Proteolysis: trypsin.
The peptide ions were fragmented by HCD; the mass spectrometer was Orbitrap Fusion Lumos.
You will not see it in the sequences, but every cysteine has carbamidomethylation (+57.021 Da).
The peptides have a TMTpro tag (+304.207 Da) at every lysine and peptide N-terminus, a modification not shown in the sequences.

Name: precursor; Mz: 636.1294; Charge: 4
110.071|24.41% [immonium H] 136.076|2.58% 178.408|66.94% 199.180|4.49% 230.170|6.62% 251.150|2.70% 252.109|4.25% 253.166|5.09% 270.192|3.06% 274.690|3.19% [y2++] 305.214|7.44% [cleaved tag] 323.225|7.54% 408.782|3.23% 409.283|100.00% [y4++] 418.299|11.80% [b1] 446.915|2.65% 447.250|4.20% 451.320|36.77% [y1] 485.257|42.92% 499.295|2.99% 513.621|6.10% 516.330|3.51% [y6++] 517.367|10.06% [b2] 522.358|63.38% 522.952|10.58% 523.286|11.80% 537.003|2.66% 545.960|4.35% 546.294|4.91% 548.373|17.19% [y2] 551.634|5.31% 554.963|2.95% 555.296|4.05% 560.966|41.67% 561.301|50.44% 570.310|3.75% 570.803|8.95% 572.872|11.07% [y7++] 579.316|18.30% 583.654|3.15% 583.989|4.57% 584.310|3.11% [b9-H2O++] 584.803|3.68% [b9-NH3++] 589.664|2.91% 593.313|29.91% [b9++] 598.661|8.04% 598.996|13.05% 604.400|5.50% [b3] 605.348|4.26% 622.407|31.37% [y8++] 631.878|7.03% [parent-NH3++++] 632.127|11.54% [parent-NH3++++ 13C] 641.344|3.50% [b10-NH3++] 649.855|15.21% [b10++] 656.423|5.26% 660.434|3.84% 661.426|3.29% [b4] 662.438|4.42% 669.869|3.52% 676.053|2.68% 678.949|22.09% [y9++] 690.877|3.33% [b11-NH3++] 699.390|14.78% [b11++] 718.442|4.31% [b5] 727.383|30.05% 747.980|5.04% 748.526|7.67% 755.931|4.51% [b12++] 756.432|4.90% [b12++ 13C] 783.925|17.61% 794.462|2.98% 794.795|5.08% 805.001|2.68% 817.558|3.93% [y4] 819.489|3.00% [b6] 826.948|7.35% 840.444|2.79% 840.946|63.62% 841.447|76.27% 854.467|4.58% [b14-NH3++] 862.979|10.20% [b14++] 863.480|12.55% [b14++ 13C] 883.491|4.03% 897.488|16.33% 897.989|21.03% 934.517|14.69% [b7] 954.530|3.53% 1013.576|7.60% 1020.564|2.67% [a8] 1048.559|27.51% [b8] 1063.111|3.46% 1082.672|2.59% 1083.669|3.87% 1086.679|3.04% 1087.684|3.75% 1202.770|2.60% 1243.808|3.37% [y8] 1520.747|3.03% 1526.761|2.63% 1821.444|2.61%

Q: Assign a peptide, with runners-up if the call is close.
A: LVSGGTDNHLVLVDLRPK (99%)

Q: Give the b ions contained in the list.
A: b1, b2, b3, b4, b5, b6, b7, b8, b9, b10, b11, b12 and b14.

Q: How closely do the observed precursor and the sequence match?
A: Against the calculated m/z of 636.1307, the error is -2.0 ppm.

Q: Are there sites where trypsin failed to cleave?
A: Zero.